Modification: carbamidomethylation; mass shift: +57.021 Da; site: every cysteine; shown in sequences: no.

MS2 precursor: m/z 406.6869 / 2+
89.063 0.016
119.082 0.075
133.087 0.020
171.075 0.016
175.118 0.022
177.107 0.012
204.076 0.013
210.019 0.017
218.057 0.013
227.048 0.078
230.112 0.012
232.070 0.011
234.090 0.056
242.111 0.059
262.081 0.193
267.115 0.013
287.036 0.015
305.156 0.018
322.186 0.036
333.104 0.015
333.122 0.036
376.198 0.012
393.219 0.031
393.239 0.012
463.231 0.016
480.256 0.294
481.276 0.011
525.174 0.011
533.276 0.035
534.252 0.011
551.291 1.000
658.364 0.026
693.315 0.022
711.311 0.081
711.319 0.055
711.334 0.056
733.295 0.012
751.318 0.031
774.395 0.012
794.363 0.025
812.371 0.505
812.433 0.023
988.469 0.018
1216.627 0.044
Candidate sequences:
- TCASAFR, near certain, 99%
Modifications: only the fixed ones
Theoretical neutral mass: 811.3647 Da
Intensity explained: 76%
Bonds covered: 6 of 6
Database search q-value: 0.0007
Stretches of unproven order: none
Interpreted peaks:
175.118,y1
230.112,int(ASA)
234.090,a2
262.081,b2
305.156,y2-17
322.186,y2
333.122,b3
376.198,y3-17
393.219,y3
463.231,y4-17
480.256,y4
533.276,y5-18
551.291,y5
693.315,y6-18
711.319,y6
812.371,precursor

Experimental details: The sample: organism: Helicobacter pylori. Enzymatic digestion was performed using trypsin.